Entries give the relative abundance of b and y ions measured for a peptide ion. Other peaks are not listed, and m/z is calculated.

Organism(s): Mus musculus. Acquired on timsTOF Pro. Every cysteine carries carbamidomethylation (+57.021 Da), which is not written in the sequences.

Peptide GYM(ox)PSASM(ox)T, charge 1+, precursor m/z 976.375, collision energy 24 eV
552.212, 461 "b5"
609.255, 768 "y6"
710.281, 999 "b7"
756.290, 569 "y7"
857.317, 676 "b8"

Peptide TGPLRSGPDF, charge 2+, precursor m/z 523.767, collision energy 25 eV
369.213, 251 "b4"
378.166, 467 "y3"
435.187, 309 "y4"
522.219, 639 "y5"
525.314, 826 "b5"
612.346, 288 "b6"
669.368, 618 "b7"
678.321, 611 "y6"
791.405, 474 "y7"
881.448, 280 "b9"
888.457, 999 "y8"
945.479, 172 "y9"

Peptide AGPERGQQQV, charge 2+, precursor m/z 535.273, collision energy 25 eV
355.161, 336 "b4"
502.262, 643 "y4"
511.262, 682 "b5"
559.283, 445 "y5"
568.284, 930 "b6"
696.342, 514 "b7"
715.385, 366 "y6"
824.401, 999 "b8"
844.427, 682 "y7"
941.480, 564 "y8"
952.460, 504 "b9"

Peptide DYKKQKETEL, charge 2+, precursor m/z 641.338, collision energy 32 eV
362.192, 273 "y3"
407.193, 292 "b3"
491.235, 254 "y4"
535.287, 267 "b4"
619.330, 416 "y5"
663.346, 124 "b5"
747.388, 304 "y6"
791.441, 341 "b6"
875.483, 999 "y7"
920.484, 136 "b7"
1003.578, 298 "y8"
1021.531, 149 "b8"

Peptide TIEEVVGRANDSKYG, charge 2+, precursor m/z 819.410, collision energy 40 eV
344.182, 999 "b3"
367.198, 637 "y3"
454.230, 274 "y4"
473.224, 812 "b4"
572.293, 351 "b5"
671.361, 626 "b6"
683.299, 648 "y6"
728.383, 241 "b7"
884.484, 340 "b8"
955.521, 505 "b9"
967.459, 680 "y9"
1066.528, 593 "y10"
1069.564, 209 "b10"

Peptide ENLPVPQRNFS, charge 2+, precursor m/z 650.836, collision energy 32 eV
357.177, 672 "b3"
454.230, 288 "b4"
523.262, 525 "y4"
553.298, 403 "b5"
650.351, 307 "b6"
651.321, 448 "y5"
748.374, 999 "y6"
847.442, 570 "y7"
934.510, 371 "b8"
944.495, 890 "y8"
1048.553, 263 "b9"
1057.579, 307 "y9"

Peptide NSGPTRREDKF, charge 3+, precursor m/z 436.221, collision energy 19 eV
409.208, 95 "y3"
507.242, 277 "b9(2+)"
524.780, 301 "y8(2+)"
553.291, 999 "y9(2+)"
571.289, 400 "b10(2+)"
596.807, 785 "y10(2+)"
769.406, 88 "b7"

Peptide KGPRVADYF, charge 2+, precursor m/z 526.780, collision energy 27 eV
329.150, 407 "y2"
515.214, 60 "y4"
538.346, 239 "b5"
609.383, 429 "b6"
614.282, 282 "y5"
724.410, 999 "b7"
867.436, 310 "y7"
887.473, 543 "b8"
924.457, 652 "y8"

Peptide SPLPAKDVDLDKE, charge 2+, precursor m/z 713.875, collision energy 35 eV
298.176, 999 "b3"
504.266, 461 "y4"
594.361, 509 "b6"
619.293, 432 "y5"
709.388, 461 "b7"
718.362, 259 "y6"
833.389, 615 "y7"
923.483, 355 "b9"
961.484, 106 "y8"
1036.567, 451 "b10"

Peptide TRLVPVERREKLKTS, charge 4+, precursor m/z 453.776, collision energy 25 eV
335.193, 793 "y3"
371.240, 761 "b3"
431.261, 682 "y7(2+)"
448.277, 222 "y4"
470.309, 460 "b4"
509.312, 999 "y8(2+)"
554.341, 690 "b9(2+)"
573.833, 460 "y9(2+)"
576.372, 904 "y5"
618.862, 412 "b10(2+)"
666.430, 412 "b6"
671.894, 71 "y11(2+)"
682.910, 769 "b11(2+)"
705.414, 404 "y6"
739.452, 491 "b12(2+)"
777.970, 293 "y13(2+)"
795.472, 753 "b7"

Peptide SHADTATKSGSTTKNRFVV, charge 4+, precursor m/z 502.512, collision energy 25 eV
512.210, 855 "b5"
520.324, 433 "y4"
554.809, 963 "y10(2+)"
572.765, 770 "b12(2+)"
583.247, 734 "b6"
598.325, 951 "y11(2+)"
634.367, 481 "y5"
662.373, 999 "y12(2+)"
712.896, 710 "y13(2+)"
762.462, 445 "y6"
798.939, 951 "y15(2+)"
964.557, 505 "y8"